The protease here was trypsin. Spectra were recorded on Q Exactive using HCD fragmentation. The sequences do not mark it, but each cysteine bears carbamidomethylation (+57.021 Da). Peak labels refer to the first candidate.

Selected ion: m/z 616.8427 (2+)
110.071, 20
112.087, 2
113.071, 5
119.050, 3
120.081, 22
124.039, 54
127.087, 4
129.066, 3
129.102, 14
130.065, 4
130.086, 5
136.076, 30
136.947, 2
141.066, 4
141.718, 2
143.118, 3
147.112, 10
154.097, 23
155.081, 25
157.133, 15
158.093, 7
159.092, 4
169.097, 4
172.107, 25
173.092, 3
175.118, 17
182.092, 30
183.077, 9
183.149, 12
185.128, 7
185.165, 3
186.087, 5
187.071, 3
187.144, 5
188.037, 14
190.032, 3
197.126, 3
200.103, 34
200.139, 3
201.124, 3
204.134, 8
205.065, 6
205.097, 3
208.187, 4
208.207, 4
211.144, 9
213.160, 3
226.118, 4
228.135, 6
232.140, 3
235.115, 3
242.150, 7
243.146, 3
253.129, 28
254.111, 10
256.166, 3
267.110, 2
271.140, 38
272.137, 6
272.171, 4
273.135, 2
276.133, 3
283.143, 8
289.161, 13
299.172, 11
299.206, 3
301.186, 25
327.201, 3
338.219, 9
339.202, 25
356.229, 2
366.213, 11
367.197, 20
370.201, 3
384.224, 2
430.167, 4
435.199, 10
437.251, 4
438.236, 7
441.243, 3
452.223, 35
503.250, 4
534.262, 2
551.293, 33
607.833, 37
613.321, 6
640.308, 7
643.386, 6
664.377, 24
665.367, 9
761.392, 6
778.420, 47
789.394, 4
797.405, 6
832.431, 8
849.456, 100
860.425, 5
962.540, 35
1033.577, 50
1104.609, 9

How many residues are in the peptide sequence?
It has 12 residues.

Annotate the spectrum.
175.12 -> y1 | 232.14 -> y2 | 289.16 -> y3 | 452.22 -> y4 | 551.29 -> y5 | 664.38 -> y6 | 778.42 -> y7 | 849.46 -> y8 | 962.54 -> y9 | 1033.58 -> y10 | 1104.61 -> y11 | 200.10 -> b2 | 271.14 -> b3 | 384.22 -> b4 | 158.09 -> y1-NH3 | 272.14 -> y3-NH3 | 435.20 -> y4-NH3 | 534.26 -> y5-NH3 | 761.39 -> y7-NH3 | 832.43 -> y8-NH3 | 182.09 -> b2-H2O | 183.08 -> b2-NH3 | 253.13 -> b3-H2O | 254.11 -> b3-NH3 | 366.21 -> b4-H2O | 367.20 -> b4-NH3 | 437.25 -> b5-H2O | 438.24 -> b5-NH3 | 665.37 -> b7-NH3 | 172.11 -> a2 | 243.15 -> a3 | 356.23 -> a4 | 607.83 -> parent-H2O^2 | 157.13 -> internal-AI-CO | 185.13 -> internal-AI | 185.17 -> internal-LV-CO | 186.09 -> internal-AN | 200.14 -> internal-NL-CO | 213.16 -> internal-LV | 228.14 -> internal-NL | 256.17 -> internal-AAI | 299.17 -> internal-IAN | 327.20 -> internal-NLV | 112.09 -> Imm-R-NH3 | 136.08 -> Imm-Y

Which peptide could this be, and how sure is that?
{"QAAIANLVYGGR": "99%"}

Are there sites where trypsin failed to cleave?
No.